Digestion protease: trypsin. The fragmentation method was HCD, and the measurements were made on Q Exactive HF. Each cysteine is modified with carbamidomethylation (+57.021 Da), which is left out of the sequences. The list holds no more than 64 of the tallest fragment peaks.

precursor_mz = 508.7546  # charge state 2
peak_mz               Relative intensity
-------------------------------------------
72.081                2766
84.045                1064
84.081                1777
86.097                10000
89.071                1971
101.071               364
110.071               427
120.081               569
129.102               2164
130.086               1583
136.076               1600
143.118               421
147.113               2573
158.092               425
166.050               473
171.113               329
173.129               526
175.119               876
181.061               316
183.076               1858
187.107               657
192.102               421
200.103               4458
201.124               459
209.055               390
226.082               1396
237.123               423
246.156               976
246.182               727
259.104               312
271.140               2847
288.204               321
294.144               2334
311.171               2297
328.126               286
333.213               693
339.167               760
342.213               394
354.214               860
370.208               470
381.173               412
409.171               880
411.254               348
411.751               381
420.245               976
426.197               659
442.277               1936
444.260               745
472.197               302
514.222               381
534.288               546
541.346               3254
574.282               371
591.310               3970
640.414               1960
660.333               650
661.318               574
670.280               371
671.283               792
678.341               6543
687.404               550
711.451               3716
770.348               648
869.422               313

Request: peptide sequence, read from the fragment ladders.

With a charge of 2+, the precursor at m/z 508.7546 amounts to 1015.495 Da as a neutral molecule.

Here is the y series, read from the C-terminus and starting from water plus a proton (19.018):
y1 147.113: +128.095 = K
y2 246.182: +99.069 = V
y3 333.213: +87.031 = S
y4 420.245: +87.032 = S
y5 534.288: +114.043 = N
y6 591.310: +57.022 = G
y7 678.341: +87.031 = S
Intact peptide (MH+) less the final y ion: 338.16 = a stretch that the mass alone does not identify

b ladder as read from the N-terminus, with a proton (1.007) as the base:
b? 226.082: +225.075 = a stretch that the mass alone does not identify
b? 339.167: +113.085 = L/I
b? 426.197: +87.030 = S

Combined: {225.075}LSGNSSVK. These steps give only the mass of each gap. I and L are not distinguished.

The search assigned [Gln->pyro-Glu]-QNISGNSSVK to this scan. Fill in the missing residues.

225.075: [Gln->pyro-Glu]-QN, 225.075 by calculation
Its calculated mass is 1015.493 Da, and the precursor gives 1015.495.

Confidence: confident
Ions assigned:
| m/z | ion |
|---|---|
| 72.08 | imm. V |
| 84.05 | a1 |
| 84.08 | imm. K-NH3 |
| 86.10 | imm. L/I |
| 101.07 | imm. Q |
| 129.10 | y1-H2O |
| 130.09 | y1-NH3 |
| 147.11 | y1 |
| 173.13 | internal-IS-CO |
| 187.11 | internal-SV |
| 201.12 | internal-IS |
| 209.06 | b2-NH3 |
| 226.08 | b2 |
| 246.18 | y2 |
| 259.10 | internal-SGN |
| 311.17 | a3 |
| 333.21 | y3 |
| 339.17 | b3 |
| 409.17 | b4-NH3 |
| 420.25 | y4 |
| 426.20 | b4 |
| 534.29 | y5 |
| 574.28 | y6-NH3 |
| 591.31 | y6 |
| 660.33 | y7-H2O |
| 661.32 | y7-NH3 |
| 678.34 | y7 |